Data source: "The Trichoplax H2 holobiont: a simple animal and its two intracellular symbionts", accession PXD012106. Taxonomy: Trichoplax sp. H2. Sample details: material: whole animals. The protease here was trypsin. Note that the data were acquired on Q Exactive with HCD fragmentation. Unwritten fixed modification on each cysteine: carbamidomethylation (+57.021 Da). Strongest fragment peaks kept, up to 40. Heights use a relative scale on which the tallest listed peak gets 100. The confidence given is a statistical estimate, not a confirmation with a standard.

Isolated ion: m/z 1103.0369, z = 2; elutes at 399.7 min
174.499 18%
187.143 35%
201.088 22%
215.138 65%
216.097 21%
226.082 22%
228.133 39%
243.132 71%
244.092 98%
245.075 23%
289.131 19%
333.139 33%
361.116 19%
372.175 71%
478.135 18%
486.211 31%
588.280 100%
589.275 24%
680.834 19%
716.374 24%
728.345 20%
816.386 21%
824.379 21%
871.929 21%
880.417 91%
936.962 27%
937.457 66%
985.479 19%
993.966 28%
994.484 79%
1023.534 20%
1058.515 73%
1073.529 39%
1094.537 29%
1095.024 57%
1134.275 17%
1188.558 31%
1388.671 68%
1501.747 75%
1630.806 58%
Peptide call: KCEAVKDELDSILEELNEA - 0.99
Matched intensity: 70%; Bonds covered: 11 of 18; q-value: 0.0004; Source protein: Tropomyosin (TRIADDRAFT_51860, B3RL32); Observed mass: 2204.059 Da
Fragment annotation: y2-H2O (201.09), internal-EL-CO (215.14), internal-NE-CO (216.10), internal-NE-H2O (226.08), internal-LN (228.13), internal-EL (243.13), internal-NE (244.09), internal-DE (245.08), b2 (289.13), y3 (333.14), internal-CEA (361.12), internal-LEE (372.18), b5 (588.28), b6 (716.37), b15^2 (880.42), b16^2 (936.96), b17-NH3^2 (985.48), b18^2 (1058.52), b9 (1073.53), p-NH3^2 (1094.54), b10 (1188.56), b12 (1388.67), b13 (1501.75), b14 (1630.81)